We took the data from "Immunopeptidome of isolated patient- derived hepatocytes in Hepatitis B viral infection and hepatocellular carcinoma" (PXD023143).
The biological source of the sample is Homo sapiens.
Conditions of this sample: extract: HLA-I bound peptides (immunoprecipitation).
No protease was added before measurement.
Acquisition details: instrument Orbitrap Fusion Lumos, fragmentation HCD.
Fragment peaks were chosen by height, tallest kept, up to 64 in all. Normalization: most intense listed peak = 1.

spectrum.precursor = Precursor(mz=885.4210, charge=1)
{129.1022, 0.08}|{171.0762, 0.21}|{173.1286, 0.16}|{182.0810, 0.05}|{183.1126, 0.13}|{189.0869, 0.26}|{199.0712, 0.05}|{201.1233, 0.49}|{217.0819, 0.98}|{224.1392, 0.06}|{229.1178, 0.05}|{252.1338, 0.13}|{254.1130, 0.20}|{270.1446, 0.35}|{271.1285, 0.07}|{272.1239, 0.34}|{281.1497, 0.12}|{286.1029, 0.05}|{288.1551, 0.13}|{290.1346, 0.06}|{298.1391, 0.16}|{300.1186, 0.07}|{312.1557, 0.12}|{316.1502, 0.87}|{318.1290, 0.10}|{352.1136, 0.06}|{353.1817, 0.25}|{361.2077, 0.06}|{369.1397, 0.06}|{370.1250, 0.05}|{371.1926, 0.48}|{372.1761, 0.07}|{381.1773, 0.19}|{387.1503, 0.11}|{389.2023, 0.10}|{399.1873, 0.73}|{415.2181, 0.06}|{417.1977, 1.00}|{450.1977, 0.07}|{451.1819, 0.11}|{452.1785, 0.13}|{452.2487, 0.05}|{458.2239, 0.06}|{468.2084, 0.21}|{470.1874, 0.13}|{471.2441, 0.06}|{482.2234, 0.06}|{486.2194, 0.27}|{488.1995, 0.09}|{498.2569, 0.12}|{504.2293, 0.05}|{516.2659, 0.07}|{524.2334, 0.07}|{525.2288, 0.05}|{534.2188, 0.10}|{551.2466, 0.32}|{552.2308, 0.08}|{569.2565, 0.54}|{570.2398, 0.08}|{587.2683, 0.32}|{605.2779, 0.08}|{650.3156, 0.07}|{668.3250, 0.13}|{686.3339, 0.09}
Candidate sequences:
#1 SEVTSTVY (prob. 99%)
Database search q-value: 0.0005 | Protein: Zinc transporter ZIP6 (SLC39A6, Q13433) | Taxon: Homo sapiens | Observed mass: 884.414 Da | Order taken from the database: S1-E2
Assignments: 417.1977 [b(4)], 217.0819 [b(2)], 316.1502 [b(3)], 399.1873 [b(4)-H2O], 201.1233 [VT internal], 272.1239 [TST-H2O internal], 587.2683 [b(6)-H2O], 486.2194 [b(5)-H2O], 189.0869 [a(2)], 173.1286 [VT-CO internal], 288.1551 [a(3)], 183.1126 [VT-H2O internal], 281.1497 [y(2)], 389.2023 [a(4)], 686.3339 [b(7)-H2O], 605.2779 [b(6)], 290.1346 [TST internal], 504.2293 [b(5)], 229.1178 [EV internal], 182.0810 [y(1)]